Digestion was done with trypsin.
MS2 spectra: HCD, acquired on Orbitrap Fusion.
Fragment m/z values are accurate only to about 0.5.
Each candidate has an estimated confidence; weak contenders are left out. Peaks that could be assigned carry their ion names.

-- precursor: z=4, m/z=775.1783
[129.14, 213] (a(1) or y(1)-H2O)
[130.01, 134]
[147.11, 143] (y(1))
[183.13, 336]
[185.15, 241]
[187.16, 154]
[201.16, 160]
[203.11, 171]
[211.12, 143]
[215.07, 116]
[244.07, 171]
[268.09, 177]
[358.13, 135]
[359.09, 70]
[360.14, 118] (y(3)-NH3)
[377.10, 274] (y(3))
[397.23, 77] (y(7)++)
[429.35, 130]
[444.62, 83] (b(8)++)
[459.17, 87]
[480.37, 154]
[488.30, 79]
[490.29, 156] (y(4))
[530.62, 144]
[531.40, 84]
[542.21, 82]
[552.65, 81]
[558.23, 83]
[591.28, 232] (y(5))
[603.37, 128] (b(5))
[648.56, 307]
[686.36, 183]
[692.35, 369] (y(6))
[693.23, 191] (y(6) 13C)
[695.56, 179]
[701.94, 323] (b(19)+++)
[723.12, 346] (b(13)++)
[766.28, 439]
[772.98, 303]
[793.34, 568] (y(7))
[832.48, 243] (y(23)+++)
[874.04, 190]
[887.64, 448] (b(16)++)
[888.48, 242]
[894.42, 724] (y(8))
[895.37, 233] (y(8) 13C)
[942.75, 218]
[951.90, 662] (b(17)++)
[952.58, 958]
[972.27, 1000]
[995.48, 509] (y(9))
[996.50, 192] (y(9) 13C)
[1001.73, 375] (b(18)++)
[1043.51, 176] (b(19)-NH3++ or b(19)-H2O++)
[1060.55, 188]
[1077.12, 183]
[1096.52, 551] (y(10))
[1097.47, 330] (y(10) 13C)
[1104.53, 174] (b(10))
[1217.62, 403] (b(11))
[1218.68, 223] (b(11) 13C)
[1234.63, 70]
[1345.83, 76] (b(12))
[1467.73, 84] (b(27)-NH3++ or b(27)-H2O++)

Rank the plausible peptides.
RLGYISVVDTLKVVTEEVTTTTTTITEK
Probability correct: 0.99

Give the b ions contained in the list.
b5, b8, b10, b11, b12, b13, b16, b17, b18 and b19.

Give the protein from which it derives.
Ankyrin-2 (Ank2, Q8C8R3), residues 803 to 830.

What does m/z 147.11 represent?
At m/z 147.11: y(1), corresponding to the last residue (K), charge 1+.